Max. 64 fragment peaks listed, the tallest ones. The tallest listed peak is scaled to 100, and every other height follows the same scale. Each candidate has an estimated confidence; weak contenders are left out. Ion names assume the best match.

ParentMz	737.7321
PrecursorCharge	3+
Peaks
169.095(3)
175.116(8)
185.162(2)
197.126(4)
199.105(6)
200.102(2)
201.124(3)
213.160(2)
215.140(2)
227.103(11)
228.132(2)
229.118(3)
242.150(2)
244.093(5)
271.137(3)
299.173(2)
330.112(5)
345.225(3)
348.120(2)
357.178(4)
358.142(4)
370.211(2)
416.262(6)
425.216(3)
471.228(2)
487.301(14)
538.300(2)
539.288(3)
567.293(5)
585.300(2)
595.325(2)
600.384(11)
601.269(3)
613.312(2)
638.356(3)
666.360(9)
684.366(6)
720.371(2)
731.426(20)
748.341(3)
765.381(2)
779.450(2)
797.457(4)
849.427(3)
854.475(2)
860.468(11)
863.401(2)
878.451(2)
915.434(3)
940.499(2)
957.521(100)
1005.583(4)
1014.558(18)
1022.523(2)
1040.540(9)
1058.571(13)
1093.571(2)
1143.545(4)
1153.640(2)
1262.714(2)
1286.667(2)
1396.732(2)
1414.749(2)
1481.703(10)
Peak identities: 175.12 is y1, 345.23 is y3, 416.26 is y4, 487.30 is y5, 600.38 is y6, 731.43 is y7, 860.47 is y8, 957.52 is y9, 1058.57 is y10, 1286.67 is y12, 1414.75 is y14, 242.15 is b3, 299.17 is b4, 370.21 is b5, 585.30 is b8, 684.37 is b9, 797.46 is b10, 854.48 is b11, 1040.54 is b13, 940.50 is y9-NH3, 1396.73 is y14-H2O, 567.29 is b8-H2O, 666.36 is b9-H2O, 779.45 is b10-H2O, 1022.52 is b13-H2O, 201.12 is internal TV, 213.16 is internal VL, 215.14 is internal LT, 227.10 is internal PE, 229.12 is internal DL, 244.09 is internal GAD, 357.18 is internal LGAD, 358.14 is internal PEM, 471.23 is internal PEML
Suggested sequence: AAVGAGGTVLGADLTPEMLAAAVR [99%]
Modifications: none
Elemental formula: C95H163N27O31S
Bonds covered: 18 of 23
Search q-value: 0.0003
Organism: Streptomyces rimosus
Measured neutral mass: 2210.174 Da

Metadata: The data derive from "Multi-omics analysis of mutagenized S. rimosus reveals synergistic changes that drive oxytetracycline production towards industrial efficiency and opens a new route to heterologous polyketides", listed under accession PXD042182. The sample analysed here came from Streptomyces rimosus subsp. rimosus. Recorded for this sample: material: cells. Cleaved with trypsin. The experiment used Q Exactive HF as its mass spectrometer. Fragments with a clear isotope pattern were recalculated as singly charged ions.